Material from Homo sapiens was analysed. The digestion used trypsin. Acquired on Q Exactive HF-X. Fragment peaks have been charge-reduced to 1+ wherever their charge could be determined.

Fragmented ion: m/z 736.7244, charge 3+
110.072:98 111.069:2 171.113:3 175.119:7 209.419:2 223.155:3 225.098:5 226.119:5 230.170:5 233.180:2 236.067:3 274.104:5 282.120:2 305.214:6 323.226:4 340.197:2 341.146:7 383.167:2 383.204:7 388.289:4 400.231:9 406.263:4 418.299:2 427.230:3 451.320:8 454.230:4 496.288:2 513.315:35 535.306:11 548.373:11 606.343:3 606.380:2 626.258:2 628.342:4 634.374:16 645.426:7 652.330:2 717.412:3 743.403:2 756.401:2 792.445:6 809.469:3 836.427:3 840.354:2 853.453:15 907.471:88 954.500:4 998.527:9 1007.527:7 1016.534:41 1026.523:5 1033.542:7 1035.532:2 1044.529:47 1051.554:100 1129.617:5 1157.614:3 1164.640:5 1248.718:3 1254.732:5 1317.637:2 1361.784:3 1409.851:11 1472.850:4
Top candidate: [TMTpro]-TEVTGDHIPTPQDLPQR, very high
PTMs: a TMTpro tag on the N-terminus
Elemental formula: C89[13C]7H155N25[15N]2O32
Theoretical neutral mass: 2207.1507 Da
Share of listed intensity explained: 82%
Protein match: cAMP-regulated phosphoprotein 19 (ARPP19, P56211)
Protein's organism: Homo sapiens
Precursor neutral mass: 2207.151 Da
Peak annotations: y(1) at 175.119, y(3) at 400.231, y(4) at 513.315, y(5) at 628.342, y(6) at 756.401, y(7) at 853.453, y(7)++ at 427.230, y(8) at 954.500, y(9) at 1051.554, y(10) at 1164.640, b(1) at 406.263, b(2) at 535.306, b(3) at 634.374, b(5) at 792.445, b(6) at 907.471, b(7) at 1044.529, b(8) at 1157.614, y(3)-NH3 at 383.204, y(4)-NH3 at 496.288, y(7)-NH3 at 836.427, y(9)-H2O at 1033.542, b(4)-H2O at 717.412, b(7)-H2O at 1026.523, a(3) at 606.380, a(7) at 1016.534, a(8) at 1129.617, internal-PQ at 226.119, internal-TGD at 274.104, internal-PQD at 341.146, internal-PQDL at 454.230, internal-PTPQDL at 652.330, imm(H) at 110.072, intact tag at 305.214